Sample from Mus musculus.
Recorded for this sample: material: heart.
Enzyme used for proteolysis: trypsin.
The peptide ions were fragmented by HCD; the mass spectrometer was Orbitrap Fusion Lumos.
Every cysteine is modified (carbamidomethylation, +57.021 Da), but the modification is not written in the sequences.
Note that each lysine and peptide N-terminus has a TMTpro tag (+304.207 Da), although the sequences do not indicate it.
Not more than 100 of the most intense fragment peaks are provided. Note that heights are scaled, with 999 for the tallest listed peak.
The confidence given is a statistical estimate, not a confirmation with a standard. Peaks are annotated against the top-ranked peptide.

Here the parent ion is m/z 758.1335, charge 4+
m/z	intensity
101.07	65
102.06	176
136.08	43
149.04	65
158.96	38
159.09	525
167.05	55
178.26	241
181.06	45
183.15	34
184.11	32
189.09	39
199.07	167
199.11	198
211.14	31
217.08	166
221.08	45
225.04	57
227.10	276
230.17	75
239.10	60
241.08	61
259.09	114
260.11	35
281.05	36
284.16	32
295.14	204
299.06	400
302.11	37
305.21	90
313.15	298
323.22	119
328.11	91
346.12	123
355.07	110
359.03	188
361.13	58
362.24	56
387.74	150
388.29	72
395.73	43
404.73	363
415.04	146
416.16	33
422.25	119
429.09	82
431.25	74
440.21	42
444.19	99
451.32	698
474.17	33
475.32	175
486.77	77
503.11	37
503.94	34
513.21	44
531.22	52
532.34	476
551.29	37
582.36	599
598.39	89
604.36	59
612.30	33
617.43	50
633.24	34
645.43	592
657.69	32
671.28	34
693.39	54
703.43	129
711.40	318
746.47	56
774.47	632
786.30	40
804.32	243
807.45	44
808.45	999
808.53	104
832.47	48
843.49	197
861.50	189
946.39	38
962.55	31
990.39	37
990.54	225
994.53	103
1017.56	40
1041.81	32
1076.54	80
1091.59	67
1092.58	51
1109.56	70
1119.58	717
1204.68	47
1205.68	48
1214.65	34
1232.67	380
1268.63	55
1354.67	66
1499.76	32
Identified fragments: 451.32 y1 | 582.36 y2 | 711.40 y3 | 808.45 y4 | 404.73 y4^2+ | 994.53 y5 | 1109.56 y6 | 1354.67 y9 | 362.24 b1 | 475.32 b2 | 532.34 b3 | 645.43 b4 | 774.47 b5 | 861.50 b6 | 990.54 b7 | 1119.58 b8 | 1232.67 b9 | 693.39 y3-H2O | 395.73 y4-H2O^2+ | 843.49 b6-H2O | 1214.65 b9-H2O | 617.43 a4 | 746.47 a5 | 962.55 a7 | 1091.59 a8 | 1204.68 a9 | 183.15 internal LP-CO | 189.09 internal ES-CO | 199.07 internal ES-H2O | 199.11 internal PE-CO | 211.14 internal LP | 217.08 internal ES | 227.10 internal PE | 241.08 internal EE-H2O | 259.09 internal EE | 260.11 internal QM | 295.14 internal PSQ-H2O | 302.11 internal DW | 313.15 internal PSQ | 328.11 internal ESE-H2O | 346.12 internal ESE | 361.13 internal SSAD | 444.19 internal PSQM | 531.22 internal PSQMS | 101.07 immonium Q | 102.06 immonium E | 159.09 immonium W | 305.21 tag ion | 1205.68 a9 13C
Candidate sequences:
* GLGLESEELPSQMSSADWPEMK (secure, 99%)
Elemental formula: C119[13C]14H211N27[15N]4O44S2 | Calculated monoisotopic mass: 3028.5019 Da | Mass error: +1.0 ppm | Bonds covered: 16 of 21 | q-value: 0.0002 | Protein match: Alpha-methylacyl-CoA racemase (Amacr, O09174) | Position in protein: 246-267 | Stretches of unproven order: P10-M13, S14-A16